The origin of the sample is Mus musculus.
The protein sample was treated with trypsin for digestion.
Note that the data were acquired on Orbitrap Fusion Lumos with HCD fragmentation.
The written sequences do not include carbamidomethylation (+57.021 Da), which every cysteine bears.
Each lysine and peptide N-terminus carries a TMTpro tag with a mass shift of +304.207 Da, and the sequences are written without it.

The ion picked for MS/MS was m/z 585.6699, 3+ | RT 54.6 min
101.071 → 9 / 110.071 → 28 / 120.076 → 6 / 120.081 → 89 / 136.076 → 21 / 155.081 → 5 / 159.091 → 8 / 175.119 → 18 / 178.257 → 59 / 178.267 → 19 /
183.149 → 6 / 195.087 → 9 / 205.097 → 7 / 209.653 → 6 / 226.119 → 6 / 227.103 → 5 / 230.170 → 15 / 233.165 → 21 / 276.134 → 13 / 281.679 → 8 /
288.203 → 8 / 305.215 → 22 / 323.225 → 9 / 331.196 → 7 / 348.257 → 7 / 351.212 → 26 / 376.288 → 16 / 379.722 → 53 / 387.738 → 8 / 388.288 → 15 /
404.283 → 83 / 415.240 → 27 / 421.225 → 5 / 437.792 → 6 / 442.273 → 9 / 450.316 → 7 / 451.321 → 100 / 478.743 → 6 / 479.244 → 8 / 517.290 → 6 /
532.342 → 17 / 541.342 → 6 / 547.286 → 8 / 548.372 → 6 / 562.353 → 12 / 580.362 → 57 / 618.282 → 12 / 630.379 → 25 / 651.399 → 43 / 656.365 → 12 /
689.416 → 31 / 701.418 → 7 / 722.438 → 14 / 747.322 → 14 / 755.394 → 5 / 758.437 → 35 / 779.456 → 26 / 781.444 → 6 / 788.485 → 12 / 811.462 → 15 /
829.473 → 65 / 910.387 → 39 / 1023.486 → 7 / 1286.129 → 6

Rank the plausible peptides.
VPEAGAFGAAEK
Match confidence: 99%

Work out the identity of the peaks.
120.081	imm F
205.097	int. FG
227.103	int. PE
276.134	int. GAF
281.679	y2-H2O 2+
305.215	cleaved tag
376.288	a1
404.283	b1
451.321	y1
562.353	y2-H2O
580.362	y2
630.379	b3
651.399	y3
701.418	b4
722.438	y4
758.437	b5
779.456	y5
811.462	b6-H2O
829.473	b6

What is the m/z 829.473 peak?
The annotation at m/z 829.473 is b6, which stands for the first 6 residues (VPEAGA), charge 1+.

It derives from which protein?
TNFAIP3-interacting protein 1 (Tnip1, Q9WUU8), residues 303 to 314.